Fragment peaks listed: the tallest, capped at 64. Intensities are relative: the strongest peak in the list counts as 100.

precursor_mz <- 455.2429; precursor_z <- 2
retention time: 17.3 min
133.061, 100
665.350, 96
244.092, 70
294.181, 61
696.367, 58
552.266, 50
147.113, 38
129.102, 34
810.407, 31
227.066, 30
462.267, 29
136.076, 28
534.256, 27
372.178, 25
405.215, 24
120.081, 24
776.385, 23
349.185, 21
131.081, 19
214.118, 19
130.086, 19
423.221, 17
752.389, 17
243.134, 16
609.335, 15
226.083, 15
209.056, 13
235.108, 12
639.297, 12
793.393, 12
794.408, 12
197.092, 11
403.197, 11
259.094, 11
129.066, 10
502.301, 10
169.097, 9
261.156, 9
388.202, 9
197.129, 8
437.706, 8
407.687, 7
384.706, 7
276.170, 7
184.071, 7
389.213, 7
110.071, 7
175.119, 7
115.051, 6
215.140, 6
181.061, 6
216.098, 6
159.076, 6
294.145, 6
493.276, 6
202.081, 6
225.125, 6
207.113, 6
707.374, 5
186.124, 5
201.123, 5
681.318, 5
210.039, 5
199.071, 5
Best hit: VNSFLSSR
P(correct): 99%
Other candidates: nothing close
Modified residues: none; Elemental formula: C39H64N12O13; Theoretical neutral mass: 908.4716 Da; Mass error: -0.4 ppm; Matched intensity: 19%; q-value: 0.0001; Order not shown by the fragments: none
Peak identities: 175.119 is y1, 349.185 is y3, 462.267 is y4, 609.335 is y5, 696.367 is y6, 810.407 is y7, 214.118 is b2, 793.393 is y7-NH3, 197.092 is b2-NH3, 186.124 is a2, 120.081 is imm(F)

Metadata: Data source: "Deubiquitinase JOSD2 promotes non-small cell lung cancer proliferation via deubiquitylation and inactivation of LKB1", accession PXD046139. Material from Homo sapiens was analysed. Sample conditions: material: cell lysate affinity pull-down. The protein sample was treated with trypsin for digestion. Note that the data were acquired on Q Exactive Plus with HCD fragmentation.